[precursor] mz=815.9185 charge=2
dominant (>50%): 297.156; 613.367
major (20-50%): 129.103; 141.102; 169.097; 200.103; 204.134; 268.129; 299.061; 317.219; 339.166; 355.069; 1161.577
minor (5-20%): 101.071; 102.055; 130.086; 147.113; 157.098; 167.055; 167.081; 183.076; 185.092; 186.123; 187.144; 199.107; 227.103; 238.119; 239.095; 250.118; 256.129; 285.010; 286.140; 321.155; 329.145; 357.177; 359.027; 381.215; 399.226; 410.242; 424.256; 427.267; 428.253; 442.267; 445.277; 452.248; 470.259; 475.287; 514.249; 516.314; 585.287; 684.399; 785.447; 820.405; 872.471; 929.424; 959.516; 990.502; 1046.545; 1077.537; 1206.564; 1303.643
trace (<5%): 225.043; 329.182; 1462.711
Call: APSTLDSSSTAPAQLGK (0.99)
Modified residues: none
Elemental formula: C68H115N19O27
Error: +0.9 ppm
Intensity explained: 74%
Protein: Signal recognition particle receptor subunit beta (SRPRB, Q9Y5M8)
Position in protein: 211-227
Species: Homo sapiens
Observed mass: 1629.822 Da
Residues whose order the peaks leave open: A1-P2
Identified fragments:
y6+ 613.367
internal PAQ 297.156
b2+ 169.097
a2+ 141.102
internal AQ 200.103
y2+ 204.134
y3+ 317.219
internal PST-H2O 268.129
y1-H2O+ 129.103
b4-H2O+ 339.166
y12+ 1161.577
internal PSTLD 514.249
y11+ 1046.545
y1+ 147.113
y7+ 684.399
y2-H2O+ 186.123
imm Q 101.071
internal PS 185.092
b3-H2O+ 238.119
a5+ 442.267
b3+ 256.129
internal PAQL 410.242
b4+ 357.177
y10+ 959.516
y4+ 445.277
internal PST 286.140
y4-NH3+ 428.253
y8+ 785.447
internal PS-H2O 167.081
b6+ 585.287
b5-H2O+ 452.248
y4-H2O+ 427.267
b10-H2O+ 929.424
b5+ 470.259
internal PSTL 399.226
y5+ 516.314
y1-NH3+ 130.086
internal PS-CO 157.098
a4+ 329.182

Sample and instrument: Organism(s): Homo sapiens. Sample conditions: material: primary macrophages; treatment: influenza A virus infection (H3N2 Udorn); time: 6 h; extract: phosphopeptide enrichment (iron affinity); method: Q Exactive positive DDA top10 HCD, 110 min gradient. Fragmented by HCD.